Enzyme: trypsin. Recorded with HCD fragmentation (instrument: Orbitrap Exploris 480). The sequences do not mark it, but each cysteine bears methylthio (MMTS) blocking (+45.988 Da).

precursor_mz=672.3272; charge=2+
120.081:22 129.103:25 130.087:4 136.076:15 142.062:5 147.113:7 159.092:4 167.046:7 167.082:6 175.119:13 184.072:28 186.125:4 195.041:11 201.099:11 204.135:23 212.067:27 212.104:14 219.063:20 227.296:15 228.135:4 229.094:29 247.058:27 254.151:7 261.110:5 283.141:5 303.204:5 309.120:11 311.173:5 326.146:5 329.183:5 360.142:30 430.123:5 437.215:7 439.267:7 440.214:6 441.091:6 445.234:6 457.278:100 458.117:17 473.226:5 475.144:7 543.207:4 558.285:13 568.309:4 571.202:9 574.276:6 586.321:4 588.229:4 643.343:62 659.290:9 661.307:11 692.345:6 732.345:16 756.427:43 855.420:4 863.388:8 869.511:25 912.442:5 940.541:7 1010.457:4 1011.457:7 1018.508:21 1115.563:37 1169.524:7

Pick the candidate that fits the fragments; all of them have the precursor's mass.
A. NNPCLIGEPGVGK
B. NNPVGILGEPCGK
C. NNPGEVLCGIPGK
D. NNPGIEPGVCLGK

A, that is, NNPCLIGEPGVGK.

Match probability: 0.99
Annotated peaks:
147.113  y1 +K
204.135  y2 +G
303.204  y3 +V
457.278  y5 +PG
586.321  y6 +E
643.343  y7 +G
756.427  y8 +I
869.511  y9 +L
1018.508  y10 +C
1115.563  y11 +P
558.285  y11(2+)
229.094  b2 +NN
326.146  b3 +P
475.144  b4 +C
588.229  b5 +L
129.103  y1-H2O
130.087  y1-NH3
186.125  y2-H2O
568.309  y6-H2O
212.067  b2-NH3
309.120  b3-NH3
458.117  b4-NH3
571.202  b5-NH3
201.099  a2
212.104  NP internal
219.063  PC-CO internal
247.058  PC internal
254.151  PGV internal
311.173  PGVG internal
360.142  PCL internal
473.226  PCLI internal
659.290  PCLIGE internal